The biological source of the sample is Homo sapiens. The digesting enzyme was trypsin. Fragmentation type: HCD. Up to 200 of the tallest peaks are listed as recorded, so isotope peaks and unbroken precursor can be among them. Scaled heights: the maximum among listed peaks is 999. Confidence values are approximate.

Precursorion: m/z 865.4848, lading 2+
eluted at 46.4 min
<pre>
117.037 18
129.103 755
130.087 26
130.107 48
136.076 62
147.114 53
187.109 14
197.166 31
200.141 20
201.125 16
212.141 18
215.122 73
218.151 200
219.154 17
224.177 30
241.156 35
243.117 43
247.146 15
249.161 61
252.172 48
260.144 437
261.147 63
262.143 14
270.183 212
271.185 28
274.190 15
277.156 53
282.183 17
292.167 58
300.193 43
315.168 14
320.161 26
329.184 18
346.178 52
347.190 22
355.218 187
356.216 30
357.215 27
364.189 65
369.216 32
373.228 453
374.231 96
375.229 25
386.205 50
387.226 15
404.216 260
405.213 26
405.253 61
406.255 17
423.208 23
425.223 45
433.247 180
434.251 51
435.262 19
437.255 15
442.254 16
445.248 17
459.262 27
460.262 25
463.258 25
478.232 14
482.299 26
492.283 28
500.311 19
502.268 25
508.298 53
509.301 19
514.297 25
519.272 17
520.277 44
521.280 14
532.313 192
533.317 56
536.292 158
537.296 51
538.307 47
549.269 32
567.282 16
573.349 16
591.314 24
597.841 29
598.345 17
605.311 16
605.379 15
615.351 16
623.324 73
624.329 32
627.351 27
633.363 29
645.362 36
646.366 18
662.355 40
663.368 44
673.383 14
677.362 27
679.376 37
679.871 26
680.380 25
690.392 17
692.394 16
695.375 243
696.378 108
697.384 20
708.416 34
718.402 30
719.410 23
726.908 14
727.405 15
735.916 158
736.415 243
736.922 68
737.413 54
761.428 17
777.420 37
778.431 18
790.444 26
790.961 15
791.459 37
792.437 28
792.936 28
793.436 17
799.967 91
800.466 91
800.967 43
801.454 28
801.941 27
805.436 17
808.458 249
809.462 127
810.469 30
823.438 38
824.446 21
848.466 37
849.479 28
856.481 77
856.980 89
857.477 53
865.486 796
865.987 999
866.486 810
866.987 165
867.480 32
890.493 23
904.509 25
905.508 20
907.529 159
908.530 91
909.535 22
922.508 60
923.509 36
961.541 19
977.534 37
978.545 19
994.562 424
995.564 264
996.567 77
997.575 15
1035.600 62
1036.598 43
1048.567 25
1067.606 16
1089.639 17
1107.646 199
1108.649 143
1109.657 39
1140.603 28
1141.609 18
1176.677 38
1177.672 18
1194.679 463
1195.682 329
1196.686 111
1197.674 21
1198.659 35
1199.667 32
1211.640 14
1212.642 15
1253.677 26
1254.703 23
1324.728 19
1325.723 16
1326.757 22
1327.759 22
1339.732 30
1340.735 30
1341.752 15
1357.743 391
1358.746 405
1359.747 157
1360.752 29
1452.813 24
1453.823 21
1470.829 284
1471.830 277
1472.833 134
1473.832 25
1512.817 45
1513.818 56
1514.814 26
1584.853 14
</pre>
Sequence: MKLYSLSVLYKGEAK, probability 99%
Elemental formula: C80H132N18O22S | Error: +3.8 ppm | Backbone bonds with an ion: 14 of 14 | Protein: Synaptobrevin homolog YKT6 (YKT6, O15498) | Location: 1-15 | Taxon: Homo sapiens | Measured neutral mass: 1728.955 Da
Peak annotations: y1-H2O (129.10), y1-NH3 (130.09), y1-H2O iso1 (130.11), imm Y (136.08), y1 (147.11), internal SV (187.11), y2-H2O (200.14), y2-NH3 (201.13), y2 (218.15), y2 iso1 (219.15), b2-NH3 (243.12), internal LY-CO (249.16), b2 (260.14), b2 iso1 (261.15), internal LY (277.16), internal LSV-H2O (282.18), internal YK (292.17), internal LSV (300.19), internal KGE (315.17), y3-H2O (329.18), internal LYS-H2O (346.18), b3-H2O (355.22), internal LYS (364.19), b3 (373.23), b3 iso1 (374.23), y4-H2O (386.21), internal SLSV (387.23), y4 (404.22), internal KLY (405.25), internal KLY iso1 (406.26), internal SVLY (463.26), internal YKGE (478.23), internal KLYS (492.28), a4 (508.30), a4 iso1 (509.30), y5-H2O (514.30), b4-NH3 (519.27), y5 (532.31), y5 iso1 (533.32), b4 (536.29), b4 iso1 (537.30), b10-NH3^2+ (591.31), y11^2+ (597.84), y11^2+ iso1 (598.35), b5-H2O (605.31), b5 (623.32), b5 iso1 (624.33), y6-H2O (677.36), y12^2+ (679.38), b12^2+ (692.39), y6 (695.38), y6 iso1 (696.38), y6 iso2 (697.38), a6 (708.42), b6-H2O (718.40), b6-H2O iso1 (719.41), y13-H2O^2+ (726.91), y13-NH3^2+ (727.41), y13^2+ (735.92), b6 (736.42), b6 iso1 (737.41), y7-H2O (790.44), y14-H2O^2+ (790.96), y14-NH3^2+ (791.46), b14^2+ (792.44), b14^2+ iso1 (792.94), b14^2+ iso2 (793.44), y14^2+ (799.97), y14^2+ iso1 (800.47), y14^2+ iso2 (800.97), b7-H2O (805.44), y7 (808.46), y7 iso1 (809.46), y7 iso2 (810.47), b7 (823.44), b7 iso1 (824.45), prec-H2O^2+ (856.48), prec-NH3^2+ (856.98), prec-NH3^2+ iso1 (857.48), prec^2+ (865.49), prec^2+ iso1 (865.99), prec^2+ iso2 (866.49), prec^2+ iso3 (866.99), b8-H2O (904.51), b8-H2O iso1 (905.51), y8 (907.53), y8 iso1 (908.53), y8 iso2 (909.54), b8 (922.51), b8 iso1 (923.51), y9-NH3 (977.53), y9-NH3 iso1 (978.55), y9 (994.56), y9 iso1 (995.56), y9 iso2 (996.57), y9 iso3 (997.58), b9 (1035.60), b9 iso1 (1036.60), y10-H2O (1089.64), y10 (1107.65), y10 iso1 (1108.65), y10 iso2 (1109.66), y11-H2O (1176.68), y11-H2O iso1 (1177.67), y11 (1194.68), y11 iso1 (1195.68), y11 iso2 (1196.69), b10 (1198.66), b10 iso1 (1199.67), b11 (1326.76), b11 iso1 (1327.76), y12-H2O (1339.73), y12-H2O iso1 (1340.74), y12 (1357.74), y12 iso1 (1358.75), y12 iso2 (1359.75), y12 iso3 (1360.75), y13-H2O (1452.81), y13-H2O iso1 (1453.82), y13 (1470.83), y13 iso1 (1471.83), y13 iso2 (1472.83), y13 iso3 (1473.83), b13 (1512.82), b13 iso1 (1513.82), b13 iso2 (1514.81)